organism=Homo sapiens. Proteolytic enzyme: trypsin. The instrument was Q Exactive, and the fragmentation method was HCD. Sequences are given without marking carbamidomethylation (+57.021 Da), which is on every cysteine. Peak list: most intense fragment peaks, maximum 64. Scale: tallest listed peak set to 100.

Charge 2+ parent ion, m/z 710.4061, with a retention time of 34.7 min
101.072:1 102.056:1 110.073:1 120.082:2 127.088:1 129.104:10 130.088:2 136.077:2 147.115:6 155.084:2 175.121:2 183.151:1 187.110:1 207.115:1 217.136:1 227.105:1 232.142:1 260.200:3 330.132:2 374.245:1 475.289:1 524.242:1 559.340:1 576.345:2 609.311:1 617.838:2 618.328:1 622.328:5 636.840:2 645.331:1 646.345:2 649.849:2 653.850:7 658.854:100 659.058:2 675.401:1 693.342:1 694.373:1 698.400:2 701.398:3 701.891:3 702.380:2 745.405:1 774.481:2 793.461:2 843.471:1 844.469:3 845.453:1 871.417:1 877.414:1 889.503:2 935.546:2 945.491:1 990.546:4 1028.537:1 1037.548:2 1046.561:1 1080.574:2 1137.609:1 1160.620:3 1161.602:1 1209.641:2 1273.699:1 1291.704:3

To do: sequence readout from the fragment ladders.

The neutral mass is 1418.798 Da for the 2+ precursor at m/z 710.4061.

y ions, from the C-terminus, starting at water plus a proton (19.018):
y1 147.115: +128.097 = K
y2 260.200: +113.085 = L/I
y3 374.245: +114.045 = N
y4 475.289: +101.044 = T
y5 576.345: +101.056 = T
y6 675.401: +99.056 = V
y7 774.481: +99.080 = V
y8 889.503: +115.022 = D
y9 990.546: +101.043 = T
y10 1137.609: +147.063 = F
Final y -> MH+: 282.20 = residues left unassigned

Series: b; read from: N-terminus; start: a proton (1.007):
b 745.405: +744.398 = residues left unassigned
b 844.469: +99.064 = V
b 1046.561: +202.092 = possibly A + M, or T + T (order not shown)
b 1160.620: +114.059 = N
b 1273.699: +113.079 = L/I
How far from the last b ion to MH+ minus water? 128.10 = K

That gives <282.20>FTDVVTTNLK; these steps do not settle the rest. L is written for L/I.

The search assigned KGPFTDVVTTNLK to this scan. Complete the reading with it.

282.20 Da is KGP, whose residues add up to 282.169.
The peptide's calculated mass is 1418.777 Da.

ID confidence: 99%
Peak identities: {"147.12": "y1", "260.20": "y2", "374.25": "y3", "475.29": "y4", "576.35": "y5", "675.40": "y6", "774.48": "y7", "889.50": "y8", "990.55": "y9", "1137.61": "y10", "617.84": "y11²⁺", "1291.70": "y12", "646.35": "y12²⁺", "745.41": "b7", "844.47": "b8", "945.49": "b9", "1046.56": "b10", "1160.62": "b11", "1273.70": "b12", "129.10": "y1-H2O", "130.09": "y1-NH3", "1028.54": "b10-H2O", "701.40": "parent-H2O²⁺", "701.89": "parent-NH3²⁺", "120.08": "imm(F)"}